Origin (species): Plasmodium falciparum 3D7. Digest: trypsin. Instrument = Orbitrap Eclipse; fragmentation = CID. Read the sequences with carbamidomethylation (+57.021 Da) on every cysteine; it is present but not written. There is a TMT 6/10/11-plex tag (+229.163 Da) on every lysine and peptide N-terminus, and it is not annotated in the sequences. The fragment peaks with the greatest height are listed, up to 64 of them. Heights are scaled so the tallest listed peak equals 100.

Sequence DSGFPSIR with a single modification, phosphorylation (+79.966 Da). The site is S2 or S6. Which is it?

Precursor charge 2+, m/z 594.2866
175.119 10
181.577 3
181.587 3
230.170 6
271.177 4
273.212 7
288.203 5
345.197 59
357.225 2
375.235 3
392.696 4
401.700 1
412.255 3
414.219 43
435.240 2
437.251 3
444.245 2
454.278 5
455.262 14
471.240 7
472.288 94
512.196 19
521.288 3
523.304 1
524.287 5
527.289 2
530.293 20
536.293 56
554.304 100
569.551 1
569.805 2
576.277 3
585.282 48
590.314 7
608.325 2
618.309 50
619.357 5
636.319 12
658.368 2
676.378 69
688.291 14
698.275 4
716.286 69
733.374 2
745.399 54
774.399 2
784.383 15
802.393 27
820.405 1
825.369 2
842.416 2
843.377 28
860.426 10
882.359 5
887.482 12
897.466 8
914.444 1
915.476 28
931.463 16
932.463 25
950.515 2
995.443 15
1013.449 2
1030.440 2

The modification is located at S2, i.e. DS(+79.97)GFPSIR. Fits S2, not S6: y(4) at 472.288, y(6) at 676.378 and b(4) at 716.286.

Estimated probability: 99%
Identified fragments:
472.288	y(4)
716.286	b(4)
676.378	y(6)
345.197	b(1)
745.399	y(7)-H3PO4
618.309	b(4)-H3PO4
585.282	precursor-H2O++
414.219	b(2)-H3PO4
843.377	y(7)
915.476	b(7)-H3PO4
802.393	b(6)-H3PO4
512.196	b(2)
995.443	b(7)-H2O
688.291	a(4)
455.262	y(4)-NH3
175.119	y(1)
471.240	b(3)-H3PO4
230.170	intact tag
882.359	b(6)-H2O
619.357	y(5)
288.203	y(2)
454.278	y(4)-H2O
271.177	y(2)-NH3
698.275	b(4)-H2O
375.235	y(3)
1013.449	b(7)
357.225	y(3)-H2O
825.369	y(7)-H2O
658.368	y(6)-H2O